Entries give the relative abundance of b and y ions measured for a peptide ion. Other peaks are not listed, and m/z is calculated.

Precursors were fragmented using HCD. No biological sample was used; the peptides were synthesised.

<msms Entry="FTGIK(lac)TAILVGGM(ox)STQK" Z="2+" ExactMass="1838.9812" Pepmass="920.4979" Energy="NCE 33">
<peakList>
<ion mz="147.113" intensity="468" ion="y1"/>
<ion mz="249.123" intensity="637" ion="b2"/>
<ion mz="275.171" intensity="269" ion="y2"/>
<ion mz="306.145" intensity="766" ion="b3"/>
<ion mz="376.219" intensity="219" ion="y3"/>
<ion mz="419.229" intensity="199" ion="b4"/>
<ion mz="463.251" intensity="276" ion="y4"/>
<ion mz="667.308" intensity="275" ion="y6"/>
<ion mz="724.329" intensity="1000" ion="y7"/>
<ion mz="823.398" intensity="609" ion="y8"/>
<ion mz="936.482" intensity="677" ion="y9"/>
<ion mz="1049.566" intensity="239" ion="y10"/>
<ion mz="1120.603" intensity="260" ion="y11"/>
<ion mz="1221.651" intensity="395" ion="y12"/>
</peakList>
</msms>

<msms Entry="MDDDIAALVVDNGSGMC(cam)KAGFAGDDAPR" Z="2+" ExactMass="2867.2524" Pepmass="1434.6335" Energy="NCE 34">
<peakList>
<ion mz="175.119" intensity="279" ion="y1"/>
<ion mz="272.172" intensity="461" ion="y2"/>
<ion mz="343.209" intensity="1000" ion="y3"/>
<ion mz="458.236" intensity="538" ion="y4"/>
<ion mz="630.284" intensity="263" ion="y6"/>
<ion mz="701.321" intensity="298" ion="y7"/>
<ion mz="848.390" intensity="120" ion="y8"/>
<ion mz="905.411" intensity="379" ion="y9"/>
<ion mz="976.448" intensity="231" ion="y10"/>
</peakList>
</msms>

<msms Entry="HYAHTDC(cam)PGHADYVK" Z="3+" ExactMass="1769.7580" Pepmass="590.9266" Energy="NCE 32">
<peakList>
<ion mz="147.113" intensity="1000" ion="y1"/>
<ion mz="246.181" intensity="265" ion="y2"/>
<ion mz="255.116" intensity="195" ion="b4++"/>
<ion mz="301.130" intensity="658" ion="b2"/>
<ion mz="305.640" intensity="36" ion="b5++"/>
<ion mz="363.154" intensity="709" ion="b6++"/>
<ion mz="366.687" intensity="202" ion="y6++"/>
<ion mz="372.167" intensity="185" ion="b3"/>
<ion mz="409.245" intensity="290" ion="y3"/>
<ion mz="443.169" intensity="271" ion="b7++"/>
<ion mz="443.725" intensity="186" ion="y8++"/>
<ion mz="520.206" intensity="160" ion="b9++"/>
<ion mz="523.740" intensity="124" ion="y9++"/>
<ion mz="524.271" intensity="188" ion="y4"/>
<ion mz="588.736" intensity="126" ion="b10++"/>
<ion mz="595.309" intensity="321" ion="y5"/>
<ion mz="610.273" intensity="156" ion="b5"/>
<ion mz="681.768" intensity="726" ion="b12++"/>
<ion mz="700.307" intensity="171" ion="y12++"/>
<ion mz="725.300" intensity="216" ion="b6"/>
<ion mz="732.367" intensity="241" ion="y6"/>
<ion mz="735.825" intensity="41" ion="y13++"/>
<ion mz="763.299" intensity="117" ion="b13++"/>
<ion mz="789.389" intensity="210" ion="y7"/>
<ion mz="817.357" intensity="90" ion="y14++"/>
<ion mz="885.331" intensity="191" ion="b7"/>
<ion mz="886.442" intensity="408" ion="y8"/>
<ion mz="1039.405" intensity="54" ion="b9"/>
<ion mz="1046.472" intensity="92" ion="y9"/>
<ion mz="1161.499" intensity="43" ion="y10"/>
<ion mz="1262.547" intensity="67" ion="y11"/>
</peakList>
</msms>

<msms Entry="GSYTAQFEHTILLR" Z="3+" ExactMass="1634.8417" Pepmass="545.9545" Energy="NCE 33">
<peakList>
<ion mz="145.061" intensity="114" ion="b2"/>
<ion mz="175.119" intensity="1000" ion="y1"/>
<ion mz="288.203" intensity="224" ion="y2"/>
<ion mz="376.742" intensity="188" ion="y6++"/>
<ion mz="401.287" intensity="189" ion="y3"/>
<ion mz="409.172" intensity="41" ion="b4"/>
<ion mz="514.371" intensity="182" ion="y4"/>
<ion mz="514.798" intensity="234" ion="y8++"/>
<ion mz="578.827" intensity="103" ion="y9++"/>
<ion mz="614.346" intensity="467" ion="y10++"/>
<ion mz="615.419" intensity="482" ion="y5"/>
<ion mz="664.870" intensity="414" ion="y11++"/>
<ion mz="746.401" intensity="81" ion="y12++"/>
<ion mz="752.478" intensity="443" ion="y6"/>
<ion mz="881.520" intensity="365" ion="y7"/>
<ion mz="1028.589" intensity="421" ion="y8"/>
<ion mz="1156.647" intensity="114" ion="y9"/>
<ion mz="1227.684" intensity="49" ion="y10"/>
</peakList>
</msms>

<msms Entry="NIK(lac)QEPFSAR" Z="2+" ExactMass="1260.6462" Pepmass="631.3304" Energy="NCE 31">
<peakList>
<ion mz="175.119" intensity="490" ion="y1"/>
<ion mz="228.134" intensity="301" ion="b2"/>
<ion mz="246.156" intensity="81" ion="y2"/>
<ion mz="333.188" intensity="126" ion="y3"/>
<ion mz="428.250" intensity="489" ion="b3"/>
<ion mz="480.257" intensity="18" ion="y4"/>
<ion mz="517.767" intensity="286" ion="y8++"/>
<ion mz="556.309" intensity="85" ion="b4"/>
<ion mz="574.309" intensity="50" ion="y9++"/>
<ion mz="577.309" intensity="1000" ion="y5"/>
<ion mz="685.352" intensity="65" ion="b5"/>
<ion mz="706.352" intensity="525" ion="y6"/>
<ion mz="834.410" intensity="769" ion="y7"/>
<ion mz="1016.505" intensity="10" ion="b8"/>
<ion mz="1034.526" intensity="854" ion="y8"/>
</peakList>
</msms>

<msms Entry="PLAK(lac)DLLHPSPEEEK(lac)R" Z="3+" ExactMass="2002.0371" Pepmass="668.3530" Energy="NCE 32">
<peakList>
<ion mz="175.119" intensity="151" ion="y1"/>
<ion mz="211.144" intensity="401" ion="b2"/>
<ion mz="282.181" intensity="131" ion="b3"/>
<ion mz="317.164" intensity="2" ion="y4++"/>
<ion mz="355.708" intensity="3" ion="b6++"/>
<ion mz="375.235" intensity="147" ion="y2"/>
<ion mz="412.250" intensity="9" ion="b7++"/>
<ion mz="430.211" intensity="325" ion="y6++"/>
<ion mz="473.727" intensity="80" ion="y7++"/>
<ion mz="480.779" intensity="227" ion="b8++"/>
<ion mz="482.297" intensity="115" ion="b4"/>
<ion mz="504.278" intensity="70" ion="y3"/>
<ion mz="522.254" intensity="377" ion="y8++"/>
<ion mz="529.306" intensity="39" ion="b9++"/>
<ion mz="572.822" intensity="68" ion="b10++"/>
<ion mz="590.783" intensity="179" ion="y9++"/>
<ion mz="597.324" intensity="133" ion="b5"/>
<ion mz="621.348" intensity="2" ion="b11++"/>
<ion mz="633.320" intensity="95" ion="y4"/>
<ion mz="647.325" intensity="42" ion="y10++"/>
<ion mz="685.869" intensity="14" ion="b12++"/>
<ion mz="703.867" intensity="52" ion="y11++"/>
<ion mz="710.408" intensity="168" ion="b6"/>
<ion mz="761.381" intensity="124" ion="y12++"/>
<ion mz="762.363" intensity="78" ion="y5"/>
<ion mz="814.912" intensity="4" ion="b14++"/>
<ion mz="823.492" intensity="233" ion="b7"/>
<ion mz="859.416" intensity="530" ion="y6"/>
<ion mz="861.439" intensity="196" ion="y13++"/>
<ion mz="896.957" intensity="568" ion="y14++"/>
<ion mz="946.448" intensity="204" ion="y7"/>
<ion mz="953.499" intensity="228" ion="y15++"/>
<ion mz="960.551" intensity="141" ion="b8"/>
<ion mz="1043.500" intensity="1000" ion="y8"/>
<ion mz="1144.636" intensity="8" ion="b10"/>
<ion mz="1180.559" intensity="134" ion="y9"/>
<ion mz="1293.643" intensity="9" ion="y10"/>
<ion mz="1521.754" intensity="9" ion="y12"/>
<ion mz="1721.870" intensity="2" ion="y13"/>
</peakList>
</msms>

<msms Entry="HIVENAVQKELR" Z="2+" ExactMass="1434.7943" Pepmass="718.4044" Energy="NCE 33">
<peakList>
<ion mz="175.119" intensity="1000" ion="y1"/>
<ion mz="251.150" intensity="105" ion="b2"/>
<ion mz="288.203" intensity="263" ion="y2"/>
<ion mz="350.219" intensity="147" ion="b3"/>
<ion mz="479.261" intensity="308" ion="b4"/>
<ion mz="574.807" intensity="450" ion="b10++"/>
<ion mz="593.304" intensity="297" ion="b5"/>
<ion mz="664.341" intensity="562" ion="b6"/>
<ion mz="763.410" intensity="599" ion="b7"/>
<ion mz="891.468" intensity="346" ion="b8"/>
<ion mz="1148.606" intensity="533" ion="b10"/>
</peakList>
</msms>

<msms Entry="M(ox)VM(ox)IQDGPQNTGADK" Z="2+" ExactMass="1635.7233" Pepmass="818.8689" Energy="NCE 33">
<peakList>
<ion mz="147.113" intensity="176" ion="y1"/>
<ion mz="247.111" intensity="436" ion="b2"/>
<ion mz="262.140" intensity="171" ion="y2"/>
<ion mz="333.177" intensity="84" ion="y3"/>
<ion mz="390.198" intensity="303" ion="y4"/>
<ion mz="394.146" intensity="934" ion="b3"/>
<ion mz="491.246" intensity="267" ion="y5"/>
<ion mz="507.231" intensity="155" ion="b4"/>
<ion mz="605.289" intensity="301" ion="y6"/>
<ion mz="635.289" intensity="34" ion="b5"/>
<ion mz="750.316" intensity="50" ion="b6"/>
<ion mz="807.338" intensity="30" ion="b7"/>
<ion mz="830.400" intensity="318" ion="y8"/>
<ion mz="887.422" intensity="1000" ion="y9"/>
<ion mz="1002.449" intensity="889" ion="y10"/>
<ion mz="1130.507" intensity="421" ion="y11"/>
<ion mz="1243.591" intensity="498" ion="y12"/>
<ion mz="1390.627" intensity="163" ion="y13"/>
</peakList>
</msms>

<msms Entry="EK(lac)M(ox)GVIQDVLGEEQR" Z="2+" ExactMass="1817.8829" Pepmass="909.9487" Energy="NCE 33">
<peakList>
<ion mz="175.119" intensity="624" ion="y1"/>
<ion mz="303.178" intensity="216" ion="y2"/>
<ion mz="330.166" intensity="234" ion="b2"/>
<ion mz="432.220" intensity="166" ion="y3"/>
<ion mz="561.263" intensity="124" ion="y4"/>
<ion mz="618.284" intensity="502" ion="y5"/>
<ion mz="731.368" intensity="338" ion="y6"/>
<ion mz="830.437" intensity="338" ion="y7"/>
<ion mz="945.464" intensity="646" ion="y8"/>
<ion mz="1073.522" intensity="795" ion="y9"/>
<ion mz="1186.606" intensity="1000" ion="y10"/>
<ion mz="1342.696" intensity="530" ion="y12"/>
</peakList>
</msms>

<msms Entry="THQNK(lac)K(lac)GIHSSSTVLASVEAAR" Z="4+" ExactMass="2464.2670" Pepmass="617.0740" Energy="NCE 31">
<peakList>
<ion mz="175.119" intensity="992" ion="y1"/>
<ion mz="239.114" intensity="274" ion="b2"/>
<ion mz="246.156" intensity="39" ion="y2"/>
<ion mz="273.156" intensity="71" ion="y5++"/>
<ion mz="316.672" intensity="62" ion="y6++"/>
<ion mz="317.193" intensity="580" ion="y3"/>
<ion mz="341.169" intensity="82" ion="b5++"/>
<ion mz="446.236" intensity="1000" ion="y4"/>
<ion mz="545.304" intensity="503" ion="y5"/>
<ion mz="594.810" intensity="158" ion="b9++"/>
<ion mz="632.336" intensity="830" ion="y6"/>
<ion mz="638.326" intensity="50" ion="b10++"/>
<ion mz="640.997" intensity="22" ion="b17+++"/>
<ion mz="681.331" intensity="105" ion="b5"/>
<ion mz="700.375" intensity="64" ion="y19+++"/>
<ion mz="703.373" intensity="374" ion="y7"/>
<ion mz="725.358" intensity="88" ion="b12++"/>
<ion mz="764.410" intensity="53" ion="y15++"/>
<ion mz="775.882" intensity="235" ion="b13++"/>
<ion mz="816.457" intensity="194" ion="y8"/>
<ion mz="825.416" intensity="558" ion="b14++"/>
<ion mz="881.958" intensity="234" ion="b15++"/>
<ion mz="938.469" intensity="108" ion="b7"/>
<ion mz="960.992" intensity="62" ion="b17++"/>
<ion mz="1188.612" intensity="21" ion="b9"/>
<ion mz="1362.676" intensity="17" ion="b11"/>
</peakList>
</msms>

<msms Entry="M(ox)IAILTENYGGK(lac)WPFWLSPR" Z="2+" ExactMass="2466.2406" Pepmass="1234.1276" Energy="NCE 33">
<peakList>
<ion mz="175.119" intensity="109" ion="y1"/>
<ion mz="261.127" intensity="565" ion="b2"/>
<ion mz="272.172" intensity="225" ion="y2"/>
<ion mz="332.164" intensity="1000" ion="b3"/>
<ion mz="359.204" intensity="342" ion="y3"/>
<ion mz="445.248" intensity="290" ion="b4"/>
<ion mz="472.288" intensity="236" ion="y4"/>
<ion mz="658.367" intensity="130" ion="y5"/>
<ion mz="902.488" intensity="677" ion="y7"/>
<ion mz="1088.568" intensity="284" ion="y8"/>
<ion mz="1288.684" intensity="52" ion="y9"/>
<ion mz="1345.705" intensity="203" ion="y10"/>
<ion mz="1402.727" intensity="429" ion="y11"/>
<ion mz="1565.767" intensity="174" ion="b13"/>
<ion mz="1565.790" intensity="174" ion="y12"/>
<ion mz="1679.833" intensity="185" ion="y13"/>
<ion mz="1808.875" intensity="135" ion="y14"/>
<ion mz="1809.888" intensity="106" ion="b15"/>
<ion mz="1909.923" intensity="223" ion="y15"/>
</peakList>
</msms>